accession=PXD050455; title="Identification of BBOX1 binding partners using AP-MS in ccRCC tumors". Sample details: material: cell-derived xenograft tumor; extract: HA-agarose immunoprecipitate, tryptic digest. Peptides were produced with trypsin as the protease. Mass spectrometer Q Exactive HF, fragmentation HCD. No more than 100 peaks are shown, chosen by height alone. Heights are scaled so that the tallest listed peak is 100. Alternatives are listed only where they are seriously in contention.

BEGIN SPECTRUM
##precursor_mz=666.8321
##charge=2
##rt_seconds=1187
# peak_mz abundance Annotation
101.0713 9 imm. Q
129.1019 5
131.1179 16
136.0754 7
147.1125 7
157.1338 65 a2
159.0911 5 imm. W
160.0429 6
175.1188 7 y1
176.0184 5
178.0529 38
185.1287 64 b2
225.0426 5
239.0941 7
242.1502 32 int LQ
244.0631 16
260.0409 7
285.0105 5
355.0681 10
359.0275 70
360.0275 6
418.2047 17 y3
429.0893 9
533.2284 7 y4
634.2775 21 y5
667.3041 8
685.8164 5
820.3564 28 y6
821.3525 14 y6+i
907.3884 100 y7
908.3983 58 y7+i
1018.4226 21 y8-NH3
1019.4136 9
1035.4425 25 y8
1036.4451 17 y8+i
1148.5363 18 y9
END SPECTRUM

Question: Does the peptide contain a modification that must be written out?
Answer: No, there is none to report.

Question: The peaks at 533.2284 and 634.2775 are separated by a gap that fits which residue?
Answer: The spacing of 101.0491 matches threonine (T), whose residue mass is 101.0477.

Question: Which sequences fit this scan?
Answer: AILQSWTDNER - 0.99

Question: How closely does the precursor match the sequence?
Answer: The error is +2.0 ppm, given a calculated m/z of 666.8308.

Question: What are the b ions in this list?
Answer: b2.